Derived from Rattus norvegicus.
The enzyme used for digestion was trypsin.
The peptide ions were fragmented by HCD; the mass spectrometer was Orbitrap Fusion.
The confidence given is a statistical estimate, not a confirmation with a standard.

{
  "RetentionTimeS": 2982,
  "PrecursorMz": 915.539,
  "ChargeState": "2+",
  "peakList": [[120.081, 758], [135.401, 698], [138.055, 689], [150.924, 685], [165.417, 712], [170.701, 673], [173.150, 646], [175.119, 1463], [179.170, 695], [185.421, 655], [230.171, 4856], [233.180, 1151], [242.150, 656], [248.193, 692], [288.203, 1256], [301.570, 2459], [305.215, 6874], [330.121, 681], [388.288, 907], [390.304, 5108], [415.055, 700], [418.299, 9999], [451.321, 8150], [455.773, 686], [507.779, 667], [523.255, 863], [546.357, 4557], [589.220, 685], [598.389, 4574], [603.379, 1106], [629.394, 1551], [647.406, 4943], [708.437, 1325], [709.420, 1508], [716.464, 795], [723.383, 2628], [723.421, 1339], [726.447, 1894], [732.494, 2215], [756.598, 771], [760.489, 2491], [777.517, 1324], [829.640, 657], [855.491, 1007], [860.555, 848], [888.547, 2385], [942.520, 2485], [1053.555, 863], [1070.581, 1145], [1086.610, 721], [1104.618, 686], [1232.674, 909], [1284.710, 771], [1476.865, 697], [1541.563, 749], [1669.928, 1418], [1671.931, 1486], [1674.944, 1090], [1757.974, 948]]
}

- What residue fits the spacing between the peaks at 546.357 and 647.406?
  The step is 101.049; threonine (T) has residue mass 101.048 and matches it.

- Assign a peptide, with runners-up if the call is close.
  [TMTpro]-LQTLQSEQFK[TMTpro]
Estimated probability: 99%

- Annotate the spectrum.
  imm F 120.081
internal LQ 242.150
cleaved tag 305.215
a1 390.304
b1 418.299
y1 451.321
b2 546.357
y2 598.389
b3-H2O 629.394
b3 647.406
y3-H2O 708.437
y3-NH3 709.420
y3 726.447
a4 732.494
b4 760.489
y4 855.491
a5 860.555
b5 888.547
y5 942.520
y6-NH3 1053.555
y6 1070.581
b7-H2O 1086.610
b7 1104.618
b8 1232.674
y8 1284.710

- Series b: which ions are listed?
  b1, b2, b3, b4, b5, b7 and b8.